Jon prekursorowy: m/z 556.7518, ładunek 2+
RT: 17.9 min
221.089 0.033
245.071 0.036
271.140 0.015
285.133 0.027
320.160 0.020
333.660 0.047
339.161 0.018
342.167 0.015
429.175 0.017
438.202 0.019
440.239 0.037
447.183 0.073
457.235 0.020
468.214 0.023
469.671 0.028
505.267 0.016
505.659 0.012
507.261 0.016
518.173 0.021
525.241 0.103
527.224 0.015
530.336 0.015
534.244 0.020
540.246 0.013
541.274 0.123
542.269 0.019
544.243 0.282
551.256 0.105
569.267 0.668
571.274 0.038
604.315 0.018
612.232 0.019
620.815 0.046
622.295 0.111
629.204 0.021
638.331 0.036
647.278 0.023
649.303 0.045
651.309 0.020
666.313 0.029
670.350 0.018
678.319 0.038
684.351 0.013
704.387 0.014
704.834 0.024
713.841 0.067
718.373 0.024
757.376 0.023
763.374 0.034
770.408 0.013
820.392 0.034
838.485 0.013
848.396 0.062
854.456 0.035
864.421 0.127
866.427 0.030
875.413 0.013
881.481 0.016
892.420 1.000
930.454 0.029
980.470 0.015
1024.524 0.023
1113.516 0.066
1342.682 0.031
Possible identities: no reliable match
Measured neutral mass: 1111.489 Da

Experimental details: Species of origin: Sus scrofa domesticus. Conditions of this sample: material: wound fluid from dressing; time: 24 hours post infection (day 1); extract: endogenous peptides (30 kDa filtrate). Digestion enzyme: trypsin. Measured on timsTOF HT.